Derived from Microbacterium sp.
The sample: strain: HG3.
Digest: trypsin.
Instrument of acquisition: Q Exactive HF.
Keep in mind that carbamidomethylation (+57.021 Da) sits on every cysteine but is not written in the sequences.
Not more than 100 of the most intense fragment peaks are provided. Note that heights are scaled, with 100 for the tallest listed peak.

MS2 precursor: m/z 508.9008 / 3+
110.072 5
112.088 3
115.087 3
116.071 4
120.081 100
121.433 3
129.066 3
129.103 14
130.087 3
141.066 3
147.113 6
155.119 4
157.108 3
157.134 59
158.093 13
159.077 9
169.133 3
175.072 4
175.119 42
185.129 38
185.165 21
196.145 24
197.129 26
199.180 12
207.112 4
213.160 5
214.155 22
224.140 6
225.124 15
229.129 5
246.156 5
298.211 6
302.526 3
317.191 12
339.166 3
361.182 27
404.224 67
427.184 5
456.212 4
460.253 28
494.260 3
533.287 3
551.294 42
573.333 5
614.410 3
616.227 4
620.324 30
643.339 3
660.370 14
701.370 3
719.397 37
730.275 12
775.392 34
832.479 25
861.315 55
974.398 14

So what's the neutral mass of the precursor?
Mass (neutral) 1523.681 Da, computed as (m/z − 1.00728) × 3.

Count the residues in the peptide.
Peptide length = 13 residues.

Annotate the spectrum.
imm R-17 (112.088), imm F (120.081), y1-18 (157.108), y1-17 (158.093), y1 (175.119), y2-17 (229.129), y2 (246.156), y3 (317.191), y4 (404.224), y5-18 (533.287), y5 (551.294), b7 (861.315), b8 (974.398)

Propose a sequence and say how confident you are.
MNDRNDDLFSAAR, very strong
Apparently also in the isolation window: ALIVSEGTVK (2+), giving y1 (147.113), b2 (185.129), b3 (298.211), y6 (620.324), y7 (719.397), y8 (832.479)